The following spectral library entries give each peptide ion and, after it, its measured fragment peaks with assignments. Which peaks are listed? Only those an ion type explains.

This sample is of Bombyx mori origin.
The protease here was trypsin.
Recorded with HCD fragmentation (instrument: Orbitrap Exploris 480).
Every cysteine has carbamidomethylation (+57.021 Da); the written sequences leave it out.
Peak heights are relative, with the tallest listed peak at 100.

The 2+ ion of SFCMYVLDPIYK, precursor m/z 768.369
183.149 9 internal-PI-CO
207.113 62 a2
211.144 11 internal-PI
213.087 2 internal-DP
235.108 16 b2
235.143 3 internal-YV-CO
263.139 6 internal-YV
264.084 17 internal-CM-CO
267.117 3 internal-MY-CO
292.079 20 internal-CM
292.165 5 y2-H2O
295.111 5 internal-MY
308.107 4 internal-FC
310.176 39 y2
326.172 9 internal-LDP
328.187 3 internal-VLD
367.146 4 a3
374.208 10 internal-PIY
377.128 4 b3-H2O
394.181 5 internal-MYV
395.139 41 b3
423.259 4 y3
425.242 4 internal-VLDP
439.256 3 internal-LDPI
455.143 18 internal-CMY
489.236 4 internal-DPIY
491.252 4 internal-YVLD
502.304 2 y4-H2O
508.170 2 b4-H2O
520.314 100 y4
526.180 4 b4
554.213 3 internal-CMYV
617.328 2 y5-H2O
635.342 19 y5
671.235 2 b5-H2O
689.241 2 b5
748.425 23 y6
847.495 28 y7
1010.556 35 y8
1141.598 16 y9
1301.632 7 y10
Estimated probability: 0.99

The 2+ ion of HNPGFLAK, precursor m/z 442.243
110.071 100 H immonium
120.081 23 F immonium
129.102 43 y1-H2O
130.086 29 y1-NH3
147.113 39 y1
155.082 5 internal-PG
200.140 4 y2-H2O
201.124 5 y2-NH3
212.103 3 internal-NP
218.150 12 y2
224.116 7 a2
235.083 15 b2-NH3
252.109 51 b2
302.151 17 internal-PGF
331.236 6 y3
406.184 6 b4
415.236 7 internal-PGFL
486.274 5 internal-PGFLA
525.259 5 a5
535.330 3 y5
553.253 14 b5
632.377 25 y6
666.336 7 b6
746.418 8 y7
Estimated probability: 0.99

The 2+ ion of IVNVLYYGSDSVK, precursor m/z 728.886
185.165 92 a2
213.160 55 b2
246.181 10 y2
313.188 15 internal-VNV
327.203 100 b3
333.215 10 y3
398.277 15 a4
426.272 21 b4
592.294 30 y6
755.360 45 y7
918.422 70 y8
1014.489 18 y9-NH3
1031.506 64 y9
1130.574 14 y10
1244.616 38 y11
Estimated probability: 0.99

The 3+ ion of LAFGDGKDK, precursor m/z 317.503
120.081 100 F immonium
129.102 34 y1-H2O
130.087 12 y1-NH3
147.113 17 y1
157.134 14 a2
185.129 4 b2
187.109 3 y3-NH3^2
262.140 7 y2
301.151 3 y6-H2O^2
383.692 3 y7^2
447.256 11 y4
562.284 5 y5
601.299 3 y6-H2O
619.306 28 y6
Estimated probability: 0.99

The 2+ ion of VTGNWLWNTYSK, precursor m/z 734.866
159.092 100 W immonium
173.129 67 a2
183.113 12 b2-H2O
201.124 50 b2
230.149 11 a3
234.146 29 y2
240.134 14 b3-H2O
273.122 20 internal-TGN
358.151 15 internal-GNW
372.189 13 b4
397.209 23 y3
498.261 26 y4
612.300 45 y5
726.352 16 prec-NH3^2
798.380 86 y6
911.465 54 y7
1097.548 22 y8
1268.614 25 y10
Estimated probability: 0.99

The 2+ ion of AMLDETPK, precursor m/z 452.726
101.107 3 K immonium
102.055 10 E immonium
104.053 16 M immonium
129.102 18 y1-H2O
130.086 10 y1-NH3
147.113 17 y1
175.090 98 a2
203.085 30 b2
226.155 12 y2-H2O
229.117 9 y4-NH3^2
244.166 100 y2
245.077 5 internal-DE
345.213 13 y3
346.125 4 internal-DET
358.163 4 internal-LDE
456.249 7 y4-H2O
459.209 5 internal-LDET
474.255 13 y4
571.269 6 y5-H2O
589.284 36 y5
684.356 9 y6-H2O
702.368 71 y6
833.415 6 y7
Estimated probability: 0.99